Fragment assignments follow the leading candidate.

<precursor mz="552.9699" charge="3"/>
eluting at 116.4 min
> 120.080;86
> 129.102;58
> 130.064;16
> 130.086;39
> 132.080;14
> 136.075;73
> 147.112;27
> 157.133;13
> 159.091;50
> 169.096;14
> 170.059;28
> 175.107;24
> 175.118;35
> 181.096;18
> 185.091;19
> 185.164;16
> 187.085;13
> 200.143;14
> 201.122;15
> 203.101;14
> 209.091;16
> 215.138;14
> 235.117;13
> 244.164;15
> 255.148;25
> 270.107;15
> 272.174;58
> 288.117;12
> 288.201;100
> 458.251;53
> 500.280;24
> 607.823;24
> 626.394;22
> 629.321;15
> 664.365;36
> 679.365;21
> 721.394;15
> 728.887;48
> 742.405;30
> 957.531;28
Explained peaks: {"y_2+": 288.201, "a_2+": 272.174, "b_8++": 458.251, "W immonium": 159.091, "y_1+": 175.118, "y_6+": 742.405, "y_8+": 957.531, "y_4+": 500.280, "y_12++": 679.365, "internal ASE-H2O": 270.107, "y_5+": 629.321, "internal ASE": 288.117}
Putative peptide: WIASEISKLEPDLR (high, 99%)
PTMs: none
Elemental formula: C75H121N19O23
Theoretical neutral mass: 1655.8883 Da
Mass error: -0.2 ppm
Explained intensity: 38%
Backbone bonds with an ion: 7 of 13
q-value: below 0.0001
Source protein: Prostamide/prostaglandin F synthase (prxl2b, A0A671W319)
Position in protein: 48-61

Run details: The biological source of the sample is Sparus aurata. Sample details: material: skin mucus; treatment: hypoxia. Proteolysis was carried out with trypsin. Tandem mass spectra were obtained on Q Exactive.